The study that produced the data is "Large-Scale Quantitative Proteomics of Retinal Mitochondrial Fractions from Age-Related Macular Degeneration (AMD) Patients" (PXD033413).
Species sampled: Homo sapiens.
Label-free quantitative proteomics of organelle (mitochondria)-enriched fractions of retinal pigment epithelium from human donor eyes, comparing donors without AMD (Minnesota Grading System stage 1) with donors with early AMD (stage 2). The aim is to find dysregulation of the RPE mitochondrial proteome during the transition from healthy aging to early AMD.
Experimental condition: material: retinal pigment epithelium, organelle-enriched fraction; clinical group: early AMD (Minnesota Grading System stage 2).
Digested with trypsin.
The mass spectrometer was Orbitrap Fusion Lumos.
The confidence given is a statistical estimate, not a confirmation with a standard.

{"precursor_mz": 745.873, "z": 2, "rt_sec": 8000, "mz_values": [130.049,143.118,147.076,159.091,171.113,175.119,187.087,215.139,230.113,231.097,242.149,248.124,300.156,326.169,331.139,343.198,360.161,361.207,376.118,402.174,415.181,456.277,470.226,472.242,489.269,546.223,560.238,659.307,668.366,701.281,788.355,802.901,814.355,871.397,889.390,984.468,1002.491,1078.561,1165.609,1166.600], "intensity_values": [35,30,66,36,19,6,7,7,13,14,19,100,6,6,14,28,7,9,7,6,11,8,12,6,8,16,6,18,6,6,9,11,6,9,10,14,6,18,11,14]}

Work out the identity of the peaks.
147.076 -> y1+, 248.124 -> y2+, 361.207 -> y3+, 489.269 -> y4+, 171.113 -> b2+, 300.156 -> b3+, 415.181 -> b4+, 546.223 -> b5+, 659.307 -> b6+, 788.355 -> b7+, 889.390 -> b8+, 1002.491 -> b9+, 130.049 -> y1-NH3+, 230.113 -> y2-H2O+, 231.097 -> y2-NH3+, 343.198 -> y3-H2O+, 472.242 -> y4-NH3+, 871.397 -> b8-H2O+, 984.468 -> b9-H2O+, 143.118 -> a2+, 215.139 -> int(TL), 242.149 -> int(LQ), 360.161 -> int(DML), 376.118 -> int(EDM)

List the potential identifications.
AVEDMLETLQITQ
Confidence: 99%

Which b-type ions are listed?
b2, b3, b4, b5, b6, b7, b8 and b9.